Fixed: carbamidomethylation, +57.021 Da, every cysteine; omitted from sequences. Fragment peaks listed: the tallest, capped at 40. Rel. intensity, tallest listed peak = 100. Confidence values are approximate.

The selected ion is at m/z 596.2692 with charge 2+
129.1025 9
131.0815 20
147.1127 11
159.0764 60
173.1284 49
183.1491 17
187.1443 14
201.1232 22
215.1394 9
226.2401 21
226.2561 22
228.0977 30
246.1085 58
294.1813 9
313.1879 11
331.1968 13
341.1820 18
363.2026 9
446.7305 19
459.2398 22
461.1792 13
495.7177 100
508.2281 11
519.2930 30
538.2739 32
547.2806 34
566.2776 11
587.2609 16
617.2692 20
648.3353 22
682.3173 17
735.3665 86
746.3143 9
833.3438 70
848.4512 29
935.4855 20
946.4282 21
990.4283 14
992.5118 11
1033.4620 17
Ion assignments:
mz,ion
147.1127,y1
294.1813,y2
461.1792,y3
617.2692,y5
746.3143,y6
833.3438,y7
946.4282,y8
1033.4620,y9
159.0764,b2
246.1085,b3
129.1025,y1-18
363.2026,y3-98
519.2930,y5-98
648.3353,y6-98
735.3665,y7-98
848.4512,y8-98
935.4855,y9-98
508.2281,y9-18(2+)
992.5118,y10-98
228.0977,b3-18
341.1820,b4-18
131.0815,a2
547.2806,prec-98(2+)
587.2609,prec-18(2+)
173.1284,int. SL-28
201.1232,int. SL
Peptide: TGSLSEGVS(+79.97)FK (0.99)
Modified residues: phosphorylation on S9; Formula: C48H79N12O21P; Calculated mass: 1190.5220 Da; Precursor error: +1.5 ppm; Intensity explained: 69%; Cleavages seen: 8 of 10; Measured neutral mass: 1190.524 Da; Order not fixed by the main ion series: T1-G2, G7-V8

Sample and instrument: organism=Arabidopsis thaliana. Sample details: strain: Col-0; genotype: wild type; material: root; treatment: abscisic acid (ABA); dose: 50 µM; time: 0 min; extract: phosphopeptide enrichment (HAMMOC). Proteins were subjected to digestion with trypsin. Run on Q Exactive, fragmented with HCD.